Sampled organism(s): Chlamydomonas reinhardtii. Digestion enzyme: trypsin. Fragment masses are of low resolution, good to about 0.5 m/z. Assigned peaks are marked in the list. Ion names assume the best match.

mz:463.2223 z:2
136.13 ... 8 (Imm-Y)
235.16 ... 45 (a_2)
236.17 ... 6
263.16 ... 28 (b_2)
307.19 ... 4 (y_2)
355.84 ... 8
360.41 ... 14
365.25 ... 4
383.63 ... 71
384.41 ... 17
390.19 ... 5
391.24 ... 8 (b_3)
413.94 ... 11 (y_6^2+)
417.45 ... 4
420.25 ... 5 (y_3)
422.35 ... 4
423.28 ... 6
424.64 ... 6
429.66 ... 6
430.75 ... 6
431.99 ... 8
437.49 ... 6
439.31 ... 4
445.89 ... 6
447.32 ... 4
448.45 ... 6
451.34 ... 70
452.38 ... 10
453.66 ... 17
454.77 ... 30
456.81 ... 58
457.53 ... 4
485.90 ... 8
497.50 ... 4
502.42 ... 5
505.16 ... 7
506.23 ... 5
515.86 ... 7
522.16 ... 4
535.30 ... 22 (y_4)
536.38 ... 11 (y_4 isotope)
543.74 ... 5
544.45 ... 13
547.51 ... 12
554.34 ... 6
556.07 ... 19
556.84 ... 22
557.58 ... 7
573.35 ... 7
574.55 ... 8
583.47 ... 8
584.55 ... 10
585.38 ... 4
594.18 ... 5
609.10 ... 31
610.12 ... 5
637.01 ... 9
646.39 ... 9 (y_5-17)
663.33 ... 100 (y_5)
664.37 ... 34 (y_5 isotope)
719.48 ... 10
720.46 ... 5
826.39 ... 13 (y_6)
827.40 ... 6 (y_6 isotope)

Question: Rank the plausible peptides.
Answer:
  VYQDLC[+57.0215]K - 0.99

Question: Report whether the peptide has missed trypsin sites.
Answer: None present.

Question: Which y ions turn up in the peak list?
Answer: y2, y3, y4, y5 and y6.

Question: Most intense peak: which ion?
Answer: It is y_5 at m/z 663.33: the last 5 residues (QDLCK), charge 1+.